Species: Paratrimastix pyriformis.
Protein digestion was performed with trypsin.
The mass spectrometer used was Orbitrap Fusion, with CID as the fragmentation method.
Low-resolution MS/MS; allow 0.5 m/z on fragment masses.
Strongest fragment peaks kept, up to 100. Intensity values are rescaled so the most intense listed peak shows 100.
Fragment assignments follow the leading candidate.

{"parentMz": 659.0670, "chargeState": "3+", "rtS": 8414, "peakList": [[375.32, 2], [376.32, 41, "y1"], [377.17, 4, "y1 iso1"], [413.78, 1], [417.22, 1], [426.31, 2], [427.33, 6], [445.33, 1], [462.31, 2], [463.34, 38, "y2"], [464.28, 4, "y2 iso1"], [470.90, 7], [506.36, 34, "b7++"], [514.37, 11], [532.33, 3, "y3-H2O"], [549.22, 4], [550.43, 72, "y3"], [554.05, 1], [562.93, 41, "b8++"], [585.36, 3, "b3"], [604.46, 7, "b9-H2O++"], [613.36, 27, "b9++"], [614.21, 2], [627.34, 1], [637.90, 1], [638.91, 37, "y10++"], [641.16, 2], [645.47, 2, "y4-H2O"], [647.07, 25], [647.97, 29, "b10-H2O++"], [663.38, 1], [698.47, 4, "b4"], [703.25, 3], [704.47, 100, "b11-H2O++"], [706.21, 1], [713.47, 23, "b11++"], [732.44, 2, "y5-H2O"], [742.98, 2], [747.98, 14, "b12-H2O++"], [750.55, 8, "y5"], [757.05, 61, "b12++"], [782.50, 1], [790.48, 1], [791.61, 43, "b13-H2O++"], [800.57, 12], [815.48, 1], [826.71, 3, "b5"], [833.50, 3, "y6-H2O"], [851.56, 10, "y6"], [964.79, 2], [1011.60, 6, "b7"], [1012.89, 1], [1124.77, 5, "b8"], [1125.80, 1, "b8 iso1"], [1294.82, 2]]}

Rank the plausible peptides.
[+229.1629]-ELLIQNAITSLSSK[+229.1629]
Match confidence: 99%
Could also be: none found

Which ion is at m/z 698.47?
The peak at m/z 698.47 is the ion b4, which here means the first 4 residues (ELLI), charge 1+.

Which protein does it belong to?
T-complex protein 1 subunit delta (PAPYR_8727, A0ABQ8UA52), residues 139 to 152.